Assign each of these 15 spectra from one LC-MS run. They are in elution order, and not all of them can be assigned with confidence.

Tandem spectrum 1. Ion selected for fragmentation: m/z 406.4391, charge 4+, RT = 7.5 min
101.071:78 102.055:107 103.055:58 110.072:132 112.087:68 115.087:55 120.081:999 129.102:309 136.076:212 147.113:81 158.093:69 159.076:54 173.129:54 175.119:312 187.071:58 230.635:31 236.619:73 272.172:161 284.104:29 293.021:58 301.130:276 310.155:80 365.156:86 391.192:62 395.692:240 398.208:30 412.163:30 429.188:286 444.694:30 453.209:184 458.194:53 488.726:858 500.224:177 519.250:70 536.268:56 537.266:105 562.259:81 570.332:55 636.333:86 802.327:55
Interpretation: YHQAFADRDQSER
How sure: 99%
What each peak is: 101.071 -> imm(Q); 102.055 -> imm(E); 110.072 -> imm(H); 112.087 -> imm(R-NH3); 120.081 -> imm(F); 136.076 -> imm(Y); 158.093 -> y1-NH3; 159.076 -> internal AD-CO; 175.119 -> y1; 187.071 -> internal AD; 301.130 -> b2; 391.192 -> y3; 395.692 -> y6^2; 412.163 -> b3-NH3; 429.188 -> b3; 444.694 -> y7-NH3^2; 453.209 -> y7^2; 488.726 -> y8^2; 500.224 -> b4; 519.250 -> y4; 562.259 -> y9^2

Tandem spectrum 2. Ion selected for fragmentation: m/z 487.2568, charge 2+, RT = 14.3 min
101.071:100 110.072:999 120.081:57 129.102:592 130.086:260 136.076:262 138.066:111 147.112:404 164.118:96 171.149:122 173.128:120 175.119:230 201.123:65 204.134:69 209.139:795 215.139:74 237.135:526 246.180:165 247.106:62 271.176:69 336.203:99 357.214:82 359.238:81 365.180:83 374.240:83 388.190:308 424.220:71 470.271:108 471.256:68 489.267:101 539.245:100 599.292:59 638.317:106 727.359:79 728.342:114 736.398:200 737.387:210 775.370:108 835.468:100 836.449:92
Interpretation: HVTFN[Deamidated]QVK
How sure: 75%
Other candidates: HVTFNQ[Deamidated]VK (prob. 20%)
The doubt is over which residue is modified.
What each peak is (first sequence): 101.071 -> imm(Q); 110.072 -> imm(H); 120.081 -> imm(F); 129.102 -> y1-H2O; 130.086 -> y1-NH3; 147.112 -> y1; 173.128 -> internal VT-CO; 201.123 -> internal VT; 209.139 -> a2; 237.135 -> b2; 246.180 -> y2; 357.214 -> y3-NH3; 374.240 -> y3; 471.256 -> y4-H2O; 489.267 -> y4; 728.342 -> b6; 737.387 -> y6; 836.449 -> y7

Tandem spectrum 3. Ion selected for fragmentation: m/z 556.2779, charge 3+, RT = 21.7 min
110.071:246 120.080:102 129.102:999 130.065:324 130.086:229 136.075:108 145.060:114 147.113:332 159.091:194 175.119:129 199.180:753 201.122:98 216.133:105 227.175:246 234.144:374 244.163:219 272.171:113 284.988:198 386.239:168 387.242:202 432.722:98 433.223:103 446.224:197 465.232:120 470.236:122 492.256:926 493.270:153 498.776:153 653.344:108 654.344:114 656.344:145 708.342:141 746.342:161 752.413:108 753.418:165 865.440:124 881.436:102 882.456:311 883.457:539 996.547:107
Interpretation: KSPTHQEIWNPDSK
How sure: 65%
Other candidates: KSPTHQ[Deamidated]QIWNPDSK (prob. 15%); KSPTHQQ[Deamidated]IWNPDSK (prob. 10%)
What each peak is (first sequence): 110.071 -> imm(H); 129.102 -> y1-H2O; 130.086 -> y1-NH3; 147.113 -> y1; 159.091 -> imm(W); 216.133 -> b2; 234.144 -> y2; 446.224 -> y4; 708.342 -> b12-H2O^2; 746.342 -> y6

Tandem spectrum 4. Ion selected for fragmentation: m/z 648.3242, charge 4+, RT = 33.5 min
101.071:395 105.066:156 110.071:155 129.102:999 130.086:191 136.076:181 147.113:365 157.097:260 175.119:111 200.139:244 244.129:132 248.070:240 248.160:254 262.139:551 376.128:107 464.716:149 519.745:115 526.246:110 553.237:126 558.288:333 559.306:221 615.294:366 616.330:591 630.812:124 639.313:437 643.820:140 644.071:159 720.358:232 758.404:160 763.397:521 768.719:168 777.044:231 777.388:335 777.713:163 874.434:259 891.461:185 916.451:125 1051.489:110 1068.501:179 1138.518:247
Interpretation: ASQHELEKDLSDKQTAYRIDDK
How sure: 90%
What each peak is: 101.071 -> imm(Q); 110.071 -> imm(H); 129.102 -> y1-H2O; 130.086 -> y1-NH3; 136.076 -> imm(Y); 147.113 -> y1; 244.129 -> y2-H2O; 262.139 -> y2; 519.745 -> b9^2; 553.237 -> b5; 643.820 -> parent-H2O^4; 644.071 -> parent-NH3^4; 720.358 -> y12^2; 768.719 -> y19^3; 777.044 -> b20^3

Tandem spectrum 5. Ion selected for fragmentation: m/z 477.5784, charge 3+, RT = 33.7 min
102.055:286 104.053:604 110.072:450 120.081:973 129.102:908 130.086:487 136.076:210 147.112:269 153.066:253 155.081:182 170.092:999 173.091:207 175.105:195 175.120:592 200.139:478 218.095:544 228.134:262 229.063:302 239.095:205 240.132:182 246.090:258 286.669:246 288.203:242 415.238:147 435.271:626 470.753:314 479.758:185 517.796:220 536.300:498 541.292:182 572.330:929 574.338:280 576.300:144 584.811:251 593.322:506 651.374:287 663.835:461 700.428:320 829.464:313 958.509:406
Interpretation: NMNLEEKHFLR
How sure: 99%
What each peak is: 102.055 -> imm(E); 104.053 -> imm(M); 110.072 -> imm(H); 120.081 -> imm(F); 175.120 -> y1; 200.139 -> internal NL-CO; 218.095 -> a2; 228.134 -> internal NL; 229.063 -> b2-NH3; 246.090 -> b2; 286.669 -> y4^2; 288.203 -> y2; 415.238 -> y6^2; 435.271 -> y3; 470.753 -> y7-H2O^2; 479.758 -> y7^2; 536.300 -> y8^2; 572.330 -> y4; 584.811 -> y9-NH3^2; 593.322 -> y9^2; 700.428 -> y5; 829.464 -> y6; 958.509 -> y7

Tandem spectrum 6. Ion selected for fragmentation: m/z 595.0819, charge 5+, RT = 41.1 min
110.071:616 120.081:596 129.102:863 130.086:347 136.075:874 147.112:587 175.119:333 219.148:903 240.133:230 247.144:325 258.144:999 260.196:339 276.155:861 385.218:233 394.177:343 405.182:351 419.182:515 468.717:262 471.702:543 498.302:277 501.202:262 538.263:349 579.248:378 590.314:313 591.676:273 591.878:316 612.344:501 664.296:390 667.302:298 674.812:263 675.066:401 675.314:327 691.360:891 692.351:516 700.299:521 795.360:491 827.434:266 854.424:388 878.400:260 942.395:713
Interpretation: DNRDAQHVLERDLEDKSSAQC[Carbamidomethyl]IDEK
How sure: 90%
What each peak is: 110.071 -> imm(H); 129.102 -> y1-H2O; 130.086 -> y1-NH3; 147.112 -> y1; 258.144 -> y2-H2O; 276.155 -> y2; 385.218 -> internal RDL; 419.182 -> b7^2; 468.717 -> b8^2; 498.302 -> internal VLER; 501.202 -> b4; 591.676 -> parent-NH3^5; 591.878 -> parent-NH3^5 M+1; 664.296 -> y5; 700.299 -> b6

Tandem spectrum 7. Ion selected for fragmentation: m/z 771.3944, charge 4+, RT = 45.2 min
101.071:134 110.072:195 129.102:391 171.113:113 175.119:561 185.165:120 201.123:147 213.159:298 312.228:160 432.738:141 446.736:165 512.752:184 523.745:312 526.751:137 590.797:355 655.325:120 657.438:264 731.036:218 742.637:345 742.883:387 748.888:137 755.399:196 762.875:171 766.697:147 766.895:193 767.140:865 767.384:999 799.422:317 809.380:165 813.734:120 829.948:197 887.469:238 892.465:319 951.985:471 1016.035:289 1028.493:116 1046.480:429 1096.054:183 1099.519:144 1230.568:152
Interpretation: DLLREQHC[Carbamidomethyl]KEDSERLMEQQGALLKR
How sure: 90%
What each peak is: 101.071 -> imm(Q); 110.072 -> imm(H); 175.119 -> y1; 201.123 -> a2; 446.736 -> b7^2; 526.751 -> b8^2; 590.797 -> b9^2; 655.325 -> b10^2; 657.438 -> y6; 731.036 -> y18^3; 742.637 -> y24^4; 742.883 -> y24^4 M+1; 755.399 -> b6; 766.697 -> b18^3; 766.895 -> parent-H2O^4; 767.140 -> parent-NH3^4; 809.380 -> b19^3; 829.948 -> y14^2; 887.469 -> y15^2; 892.465 -> b7; 951.985 -> y16^2; 1016.035 -> y17^2; 1096.054 -> y18^2

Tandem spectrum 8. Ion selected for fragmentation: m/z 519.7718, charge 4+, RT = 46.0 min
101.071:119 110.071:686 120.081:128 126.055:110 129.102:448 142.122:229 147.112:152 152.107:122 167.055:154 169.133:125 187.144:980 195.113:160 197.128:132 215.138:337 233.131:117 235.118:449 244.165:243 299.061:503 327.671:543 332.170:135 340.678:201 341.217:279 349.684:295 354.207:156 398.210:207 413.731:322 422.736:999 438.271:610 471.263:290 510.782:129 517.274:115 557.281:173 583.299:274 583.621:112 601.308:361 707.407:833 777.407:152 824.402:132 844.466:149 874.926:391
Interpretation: LTLTEDKLKDC[Carbamidomethyl]LENQQK
How sure: 90%
What each peak is: 101.071 -> imm(Q); 129.102 -> y1-H2O; 147.112 -> y1; 187.144 -> a2; 197.128 -> b2-H2O; 215.138 -> b2; 517.274 -> y4; 583.621 -> y14^3; 601.308 -> b15^3; 824.402 -> y13^2; 874.926 -> y14^2

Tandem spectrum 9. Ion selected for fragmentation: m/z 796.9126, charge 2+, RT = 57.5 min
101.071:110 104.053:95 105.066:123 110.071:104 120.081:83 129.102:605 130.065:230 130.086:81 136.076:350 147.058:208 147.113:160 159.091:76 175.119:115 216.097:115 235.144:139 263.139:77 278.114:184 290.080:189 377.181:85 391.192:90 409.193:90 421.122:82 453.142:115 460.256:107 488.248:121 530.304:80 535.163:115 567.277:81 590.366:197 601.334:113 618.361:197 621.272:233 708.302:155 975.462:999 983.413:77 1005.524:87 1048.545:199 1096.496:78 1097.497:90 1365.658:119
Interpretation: KVYNIPGISPDMMK
How sure: 90%
What each peak is: 104.053 -> imm(M); 129.102 -> y1-H2O; 130.086 -> y1-NH3; 136.076 -> imm(Y); 147.113 -> y1; 235.144 -> internal VY-CO; 263.139 -> internal VY; 278.114 -> internal YN; 377.181 -> internal VYN; 409.193 -> y3; 488.248 -> b4-NH3; 567.277 -> internal PGISPD; 590.366 -> a5; 601.334 -> b5-NH3; 618.361 -> b5; 621.272 -> y5; 708.302 -> y6; 975.462 -> y9; 1365.658 -> y12

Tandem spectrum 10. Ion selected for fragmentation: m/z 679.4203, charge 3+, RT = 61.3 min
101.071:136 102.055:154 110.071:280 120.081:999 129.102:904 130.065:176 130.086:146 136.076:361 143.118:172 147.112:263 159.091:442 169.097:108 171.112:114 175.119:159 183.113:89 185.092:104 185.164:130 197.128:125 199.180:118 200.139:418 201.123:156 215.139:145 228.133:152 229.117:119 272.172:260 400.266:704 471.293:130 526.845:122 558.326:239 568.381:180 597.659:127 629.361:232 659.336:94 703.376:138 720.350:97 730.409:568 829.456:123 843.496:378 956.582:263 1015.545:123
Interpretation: NLKVLKADVVLLTASGPAVK
How sure: 90%
What each peak is: 129.102 -> y1-H2O; 130.086 -> y1-NH3; 147.112 -> y1; 200.139 -> a2; 228.133 -> b2; 471.293 -> y5; 558.326 -> y6; 568.381 -> b5; 629.361 -> y7; 730.409 -> y8; 843.496 -> y9; 956.582 -> y10

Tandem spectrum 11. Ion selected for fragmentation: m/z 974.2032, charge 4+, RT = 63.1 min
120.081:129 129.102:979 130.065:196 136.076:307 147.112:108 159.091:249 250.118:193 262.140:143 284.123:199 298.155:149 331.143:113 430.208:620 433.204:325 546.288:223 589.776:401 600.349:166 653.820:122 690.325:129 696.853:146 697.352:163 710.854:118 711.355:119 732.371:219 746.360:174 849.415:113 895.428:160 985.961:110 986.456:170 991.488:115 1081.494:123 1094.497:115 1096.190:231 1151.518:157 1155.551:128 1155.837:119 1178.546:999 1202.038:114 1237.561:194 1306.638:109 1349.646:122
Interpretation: KWDPYKQGFGNVATNTDGKN[Deamidated]YC[Carbamidomethyl]GLPGEYWLGNDK
How sure: 50%
Other candidates: KWDPYKQGFGNVATN[Deamidated]TDGKNYC[Carbamidomethyl]GLPGEYWLGNDK (prob. 35%)
The doubt is over which residue is modified.
What each peak is (first sequence): 120.081 -> imm(F); 129.102 -> y1-H2O; 136.076 -> imm(Y); 147.112 -> y1; 159.091 -> imm(W); 262.140 -> y2; 284.123 -> internal PGE; 298.155 -> b2-NH3; 331.143 -> internal C[Carbamidomethyl]GL; 430.208 -> b3; 433.204 -> y4; 546.288 -> y5; 589.776 -> y10^2; 690.325 -> b5; 710.854 -> b12^2; 711.355 -> b12^2 M+1; 732.371 -> y6; 746.360 -> b13^2; 895.428 -> y7; 986.456 -> y17^2; 1081.494 -> y9; 1094.497 -> y19^2; 1151.518 -> y20^2; 1155.551 -> y31^3; 1178.546 -> y10; 1202.038 -> y21^2; 1237.561 -> y22^2; 1349.646 -> b24-H2O^2

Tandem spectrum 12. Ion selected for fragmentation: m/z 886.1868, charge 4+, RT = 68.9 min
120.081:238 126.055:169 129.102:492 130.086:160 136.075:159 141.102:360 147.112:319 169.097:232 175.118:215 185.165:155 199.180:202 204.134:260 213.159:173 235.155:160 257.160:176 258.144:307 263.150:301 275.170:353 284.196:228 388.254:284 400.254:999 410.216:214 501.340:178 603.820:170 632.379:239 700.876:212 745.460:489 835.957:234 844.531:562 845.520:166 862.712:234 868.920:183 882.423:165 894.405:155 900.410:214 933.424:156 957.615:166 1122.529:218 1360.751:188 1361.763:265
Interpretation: APGPSTC[Carbamidomethyl]QKENQHLDSQKMDMSNIVLMLIQK
How sure: 90%
What each peak is: 129.102 -> y1-H2O; 130.086 -> y1-NH3; 141.102 -> a2; 147.112 -> y1; 169.097 -> b2; 257.160 -> y2-H2O; 258.144 -> y2-NH3; 275.170 -> y2; 388.254 -> y3; 501.340 -> y4; 632.379 -> y5; 745.460 -> y6; 844.531 -> y7; 957.615 -> y8

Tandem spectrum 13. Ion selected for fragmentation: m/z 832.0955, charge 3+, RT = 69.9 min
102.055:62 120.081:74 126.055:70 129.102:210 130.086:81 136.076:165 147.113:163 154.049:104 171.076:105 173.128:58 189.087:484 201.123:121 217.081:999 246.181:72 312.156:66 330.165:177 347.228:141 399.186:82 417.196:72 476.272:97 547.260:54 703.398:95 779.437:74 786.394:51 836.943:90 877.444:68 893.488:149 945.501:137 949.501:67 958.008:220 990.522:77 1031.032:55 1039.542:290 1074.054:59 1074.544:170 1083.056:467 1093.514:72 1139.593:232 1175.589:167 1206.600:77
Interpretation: SELSYELDRLLTENQNLETVK
How sure: 99%
What each peak is: 102.055 -> imm(E); 129.102 -> y1-H2O; 130.086 -> y1-NH3; 136.076 -> imm(Y); 147.113 -> y1; 173.128 -> internal LS-CO; 189.087 -> a2; 201.123 -> internal LS; 217.081 -> b2; 246.181 -> y2; 312.156 -> b3-H2O; 330.165 -> b3; 347.228 -> y3; 399.186 -> b4-H2O; 417.196 -> b4; 476.272 -> y4; 547.260 -> b9^2; 703.398 -> y6; 779.437 -> y13^2; 836.943 -> y14^2; 893.488 -> y15^2; 945.501 -> y8; 949.501 -> y16-NH3^2; 958.008 -> y16^2; 1031.032 -> y17-NH3^2; 1039.542 -> y17^2; 1074.054 -> y18-H2O^2; 1074.544 -> y9; 1083.056 -> y18^2; 1093.514 -> b9; 1139.593 -> y19^2; 1175.589 -> y10; 1206.600 -> b10

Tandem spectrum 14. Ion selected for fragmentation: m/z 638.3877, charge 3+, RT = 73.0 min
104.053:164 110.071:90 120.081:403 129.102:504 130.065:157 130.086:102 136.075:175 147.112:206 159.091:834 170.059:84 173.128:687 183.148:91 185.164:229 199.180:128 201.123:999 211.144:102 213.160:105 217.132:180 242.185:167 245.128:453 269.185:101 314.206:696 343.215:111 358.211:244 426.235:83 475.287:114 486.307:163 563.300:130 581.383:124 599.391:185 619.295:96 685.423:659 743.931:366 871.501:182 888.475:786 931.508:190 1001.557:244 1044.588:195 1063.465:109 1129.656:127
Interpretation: SLLLPFIKLPTTGNSLAK
How sure: 90%
What each peak is: 120.081 -> imm(F); 129.102 -> y1-H2O; 130.086 -> y1-NH3; 147.112 -> y1; 173.128 -> a2; 183.148 -> internal LP-CO; 201.123 -> b2; 211.144 -> internal LP; 217.132 -> internal PF-CO; 242.185 -> internal IK; 245.128 -> internal PF; 314.206 -> b3; 358.211 -> internal LPF; 486.307 -> internal PFIK; 599.391 -> internal PFIKL; 743.931 -> y14^2; 888.475 -> y9; 1001.557 -> y10; 1129.656 -> y11

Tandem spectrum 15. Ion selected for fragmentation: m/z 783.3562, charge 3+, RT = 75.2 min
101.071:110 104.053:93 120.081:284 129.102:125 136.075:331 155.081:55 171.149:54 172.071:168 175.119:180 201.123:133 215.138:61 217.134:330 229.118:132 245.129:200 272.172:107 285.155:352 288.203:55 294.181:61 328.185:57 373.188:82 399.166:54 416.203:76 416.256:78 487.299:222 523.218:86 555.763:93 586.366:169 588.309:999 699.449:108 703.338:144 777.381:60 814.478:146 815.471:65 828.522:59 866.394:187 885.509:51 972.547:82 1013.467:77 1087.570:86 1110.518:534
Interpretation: NGIMMFDGPFQPFYDPSTQR
How sure: 90%
What each peak is: 101.071 -> imm(Q); 104.053 -> imm(M); 120.081 -> imm(F); 136.075 -> imm(Y); 155.081 -> internal GP; 172.071 -> b2; 175.119 -> y1; 217.134 -> internal PF-CO; 245.129 -> internal PF; 285.155 -> b3; 373.188 -> internal PFQ; 399.166 -> b4-NH3; 523.218 -> internal PFYD; 555.763 -> y9^2; 588.309 -> y5; 703.338 -> y6; 866.394 -> y7; 1013.467 -> y8; 1110.518 -> y9

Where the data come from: The sample was obtained from Homo sapiens. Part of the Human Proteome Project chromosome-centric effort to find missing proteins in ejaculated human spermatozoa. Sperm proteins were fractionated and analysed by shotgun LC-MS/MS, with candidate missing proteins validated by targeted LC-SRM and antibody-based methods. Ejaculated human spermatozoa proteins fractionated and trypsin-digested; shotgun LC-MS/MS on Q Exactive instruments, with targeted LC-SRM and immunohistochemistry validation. The sample: material: ejaculated spermatozoa. The protease used was trypsin. Fragmentation mode: HCD.